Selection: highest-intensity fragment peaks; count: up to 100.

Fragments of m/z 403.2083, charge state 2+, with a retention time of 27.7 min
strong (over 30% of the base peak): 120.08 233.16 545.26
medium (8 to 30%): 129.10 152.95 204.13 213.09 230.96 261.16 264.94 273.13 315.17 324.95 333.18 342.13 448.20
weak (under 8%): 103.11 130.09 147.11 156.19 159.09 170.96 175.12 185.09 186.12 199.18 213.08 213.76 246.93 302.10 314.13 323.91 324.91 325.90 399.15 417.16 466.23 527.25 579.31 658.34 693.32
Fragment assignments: 120.08: imm. F, 129.10: y1-H2O, 130.09: y1-NH3, 147.11: y1, 185.09: PD-CO internal, 186.12: y2-H2O, 204.13: y2, 213.09: PD internal, 233.16: a2, 261.16: b2, 273.13: y5++, 302.10: DEG internal, 315.17: y3-H2O, 333.18: y3, 342.13: PDE internal, 399.15: PDEG internal, 448.20: y4, 527.25: y5-H2O, 545.26: y5, 658.34: y6
First choice: FLPDEGK, confident
PTMs: none
Theoretical neutral mass: 804.4018 Da
Precursor mass error: +0.3 ppm
Intensity explained: 84%
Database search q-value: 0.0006
Source protein: Alpha-1-antitrypsin (SERPINA1, P01009)
Protein positions: 277-283
Protein's organism: Homo sapiens
Neutral mass: 804.402 Da

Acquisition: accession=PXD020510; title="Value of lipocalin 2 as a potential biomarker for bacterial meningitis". The biological material was derived from Homo sapiens. Recorded for this sample: material: cerebrospinal fluid. Digestion was done with trypsin. Which instrument? Q Exactive HF.